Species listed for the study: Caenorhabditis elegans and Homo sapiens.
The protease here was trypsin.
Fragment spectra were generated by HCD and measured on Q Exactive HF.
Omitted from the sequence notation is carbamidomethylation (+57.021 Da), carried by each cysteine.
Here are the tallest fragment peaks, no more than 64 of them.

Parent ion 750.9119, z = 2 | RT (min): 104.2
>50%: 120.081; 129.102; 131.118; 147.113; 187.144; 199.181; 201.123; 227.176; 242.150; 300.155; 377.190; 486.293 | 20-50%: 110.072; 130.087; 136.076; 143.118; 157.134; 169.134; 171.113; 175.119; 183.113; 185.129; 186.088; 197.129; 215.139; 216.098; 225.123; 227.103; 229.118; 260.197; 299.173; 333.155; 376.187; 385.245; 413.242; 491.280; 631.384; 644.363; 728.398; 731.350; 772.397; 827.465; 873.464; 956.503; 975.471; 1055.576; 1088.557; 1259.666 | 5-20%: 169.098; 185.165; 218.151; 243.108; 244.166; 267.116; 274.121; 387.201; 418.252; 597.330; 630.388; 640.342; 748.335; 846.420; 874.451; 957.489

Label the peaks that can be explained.
120.081 [F immonium], 486.293 [y4], 147.113 [y1], 242.150 [b2], 129.102 [y1-18], 1259.666 [y11], 260.197 [y2], 299.173 [b3], 376.187 [internal FVE], 956.503 [y8], 130.087 [y1-17], 225.123 [b2-17], 1055.576 [y9], 728.398 [y6], 827.465 [y7], 333.155 [internal QGF], 597.330 [y5-17]

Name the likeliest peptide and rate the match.
1) IQGFVEVNQPELK (confidence 0.99)

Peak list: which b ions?
b2 and b3.